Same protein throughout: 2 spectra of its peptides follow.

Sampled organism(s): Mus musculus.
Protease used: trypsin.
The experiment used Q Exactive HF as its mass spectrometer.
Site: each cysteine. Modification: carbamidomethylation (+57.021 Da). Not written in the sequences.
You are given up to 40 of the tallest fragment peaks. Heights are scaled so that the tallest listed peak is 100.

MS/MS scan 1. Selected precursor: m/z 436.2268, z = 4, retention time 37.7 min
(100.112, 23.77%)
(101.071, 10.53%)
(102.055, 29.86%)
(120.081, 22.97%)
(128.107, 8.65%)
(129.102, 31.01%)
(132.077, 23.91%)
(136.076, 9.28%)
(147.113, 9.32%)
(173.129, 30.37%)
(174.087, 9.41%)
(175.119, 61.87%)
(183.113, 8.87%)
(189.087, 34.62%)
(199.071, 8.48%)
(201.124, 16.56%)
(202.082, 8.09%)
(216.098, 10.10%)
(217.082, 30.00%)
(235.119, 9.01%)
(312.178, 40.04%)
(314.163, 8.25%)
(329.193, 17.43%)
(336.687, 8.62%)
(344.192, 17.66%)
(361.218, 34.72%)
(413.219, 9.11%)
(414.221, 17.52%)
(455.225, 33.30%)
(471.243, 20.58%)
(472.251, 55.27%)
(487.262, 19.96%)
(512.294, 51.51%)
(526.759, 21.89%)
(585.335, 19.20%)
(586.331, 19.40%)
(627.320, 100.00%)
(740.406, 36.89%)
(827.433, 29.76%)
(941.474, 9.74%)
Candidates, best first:
#1 KSQQLSENSLDSLHR: 99%
Fragment assignments:
(100.112, 23.77%) n/a
(101.071, 10.53%) imm. Q
(102.055, 29.86%) imm. E
(120.081, 22.97%) n/a
(128.107, 8.65%) n/a
(129.102, 31.01%) n/a
(132.077, 23.91%) n/a
(136.076, 9.28%) n/a
(147.113, 9.32%) n/a
(173.129, 30.37%) internal LS-CO
(174.087, 9.41%) internal NS-CO
(175.119, 61.87%) y1
(183.113, 8.87%) internal LS-H2O
(189.087, 34.62%) internal SE-CO
(199.071, 8.48%) internal SE-H2O
(201.124, 16.56%) internal LS
(202.082, 8.09%) internal NS
(216.098, 10.10%) internal SQ
(217.082, 30.00%) internal SE
(235.119, 9.01%) n/a
(312.178, 40.04%) y2
(314.163, 8.25%) y5^2
(329.193, 17.43%) n/a
(336.687, 8.62%) b6^2
(344.192, 17.66%) b3
(361.218, 34.72%) n/a
(413.219, 9.11%) n/a
(414.221, 17.52%) y7^2
(455.225, 33.30%) b4-NH3
(471.243, 20.58%) y8^2
(472.251, 55.27%) b4
(487.262, 19.96%) n/a
(512.294, 51.51%) y4
(526.759, 21.89%) y9-H2O^2
(585.335, 19.20%) b5
(586.331, 19.40%) n/a
(627.320, 100.00%) y5
(740.406, 36.89%) y6
(827.433, 29.76%) y7
(941.474, 9.74%) y8

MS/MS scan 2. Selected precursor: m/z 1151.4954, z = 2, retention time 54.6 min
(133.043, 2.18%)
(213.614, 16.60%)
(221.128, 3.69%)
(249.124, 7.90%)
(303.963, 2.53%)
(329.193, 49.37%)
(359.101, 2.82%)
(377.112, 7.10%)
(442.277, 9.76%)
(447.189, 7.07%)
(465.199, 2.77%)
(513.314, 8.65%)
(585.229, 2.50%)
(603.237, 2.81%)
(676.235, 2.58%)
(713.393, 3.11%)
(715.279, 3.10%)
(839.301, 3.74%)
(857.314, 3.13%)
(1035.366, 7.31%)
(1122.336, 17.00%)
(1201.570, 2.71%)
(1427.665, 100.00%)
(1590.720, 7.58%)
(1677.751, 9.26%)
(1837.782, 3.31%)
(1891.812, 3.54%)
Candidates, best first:
#1 TFSECSYPETEEEAEALPGR: 99%
Fragment assignments:
(133.043, 2.18%) imm. C(cam)
(213.614, 16.60%) n/a
(221.128, 3.69%) a2
(249.124, 7.90%) b2
(303.963, 2.53%) n/a
(329.193, 49.37%) y3
(359.101, 2.82%) internal SEC-H2O
(377.112, 7.10%) internal SEC
(442.277, 9.76%) y4
(447.189, 7.07%) b4-H2O
(465.199, 2.77%) b4
(513.314, 8.65%) y5
(585.229, 2.50%) n/a
(603.237, 2.81%) n/a
(676.235, 2.58%) n/a
(713.393, 3.11%) y7
(715.279, 3.10%) internal PETEEE
(839.301, 3.74%) n/a
(857.314, 3.13%) b7-H2O
(1035.366, 7.31%) n/a
(1122.336, 17.00%) n/a
(1201.570, 2.71%) y11
(1427.665, 100.00%) y13
(1590.720, 7.58%) y14
(1677.751, 9.26%) y15
(1837.782, 3.31%) y16
(1891.812, 3.54%) n/a

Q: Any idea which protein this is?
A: DENN domain-containing protein 2B (Dennd2b, Q924W7).

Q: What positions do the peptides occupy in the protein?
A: TFSECSYPETEEEAEALPGR (228-247), KSQQLSENSLDSLHR (511-525).

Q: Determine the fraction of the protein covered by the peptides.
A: Covered residues: 35/1134 (3%).